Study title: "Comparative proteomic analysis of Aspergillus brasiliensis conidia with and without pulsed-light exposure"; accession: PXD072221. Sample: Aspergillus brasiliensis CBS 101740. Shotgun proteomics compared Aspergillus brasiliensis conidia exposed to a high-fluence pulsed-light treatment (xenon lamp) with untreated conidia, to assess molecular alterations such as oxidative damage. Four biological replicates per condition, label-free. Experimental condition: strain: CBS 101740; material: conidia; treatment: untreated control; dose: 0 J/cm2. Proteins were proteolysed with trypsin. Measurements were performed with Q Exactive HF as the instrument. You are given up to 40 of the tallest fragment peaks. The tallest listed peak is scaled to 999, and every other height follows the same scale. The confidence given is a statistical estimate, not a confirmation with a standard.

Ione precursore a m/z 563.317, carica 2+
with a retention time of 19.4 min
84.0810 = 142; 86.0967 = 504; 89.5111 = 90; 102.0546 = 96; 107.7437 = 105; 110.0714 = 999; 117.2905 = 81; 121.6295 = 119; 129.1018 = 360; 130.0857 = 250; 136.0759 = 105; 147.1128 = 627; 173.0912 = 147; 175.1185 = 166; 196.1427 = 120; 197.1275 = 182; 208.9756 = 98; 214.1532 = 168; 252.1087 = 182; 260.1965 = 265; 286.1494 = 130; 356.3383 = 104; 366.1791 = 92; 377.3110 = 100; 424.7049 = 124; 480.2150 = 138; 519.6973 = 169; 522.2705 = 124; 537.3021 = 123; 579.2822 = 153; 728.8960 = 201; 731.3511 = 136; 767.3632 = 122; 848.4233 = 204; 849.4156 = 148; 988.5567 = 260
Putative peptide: HNEVVSTVIK (near certain, 99%)
Modifications: none
Monoisotopic mass: 1124.6190 Da
Source protein: Coatomer subunit beta' (ASPBRDRAFT_51863, A0A1L9UWZ5)
Taxon: Aspergillus brasiliensis
Observed mass: 1124.619 Da
Residues whose order the peaks leave open: E3-V4, S6-T7
Assignments: immonium H = 110.0714, y(1) = 147.1128, immonium L/I = 86.0967, y(1)-H2O = 129.1018, y(2) = 260.1965, y(9) = 988.5567, y(1)-NH3 = 130.0857, b(8)-H2O = 848.4233, b(2) = 252.1087, b(5) = 579.2822, b(8)-NH3 = 849.4156, immonium K-NH3 = 84.0810, b(4) = 480.2150, b(7) = 767.3632, immonium E = 102.0546